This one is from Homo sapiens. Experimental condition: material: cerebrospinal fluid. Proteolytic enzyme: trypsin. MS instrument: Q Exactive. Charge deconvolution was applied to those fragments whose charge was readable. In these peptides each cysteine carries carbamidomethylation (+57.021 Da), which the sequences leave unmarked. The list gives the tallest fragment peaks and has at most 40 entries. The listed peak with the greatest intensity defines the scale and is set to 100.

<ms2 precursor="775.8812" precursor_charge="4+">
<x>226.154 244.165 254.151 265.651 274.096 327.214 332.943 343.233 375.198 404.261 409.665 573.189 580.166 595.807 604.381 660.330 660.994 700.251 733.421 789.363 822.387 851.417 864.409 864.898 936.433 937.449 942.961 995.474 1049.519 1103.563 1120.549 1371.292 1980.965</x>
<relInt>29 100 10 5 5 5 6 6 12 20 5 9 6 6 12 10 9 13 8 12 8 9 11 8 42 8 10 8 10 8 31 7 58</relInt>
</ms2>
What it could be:
1) KLSEN(+0.98)TDFLAPGVSSFTDSNQQESITKR (prob. 80%)
Marked peaks:
y3 +TKR 404.261
y5 +SI 604.381
y6 +E 733.421
y9 +NQQ 1103.563
y10²⁺ +S 595.807
y15²⁺ 864.409
y18 +PGV 1980.965
y18³⁺ 660.994
b7 789.363
b8 +F 936.433
b9 +L 1049.519
b10 +A 1120.549
int. PGV 254.151
int. ITK 343.233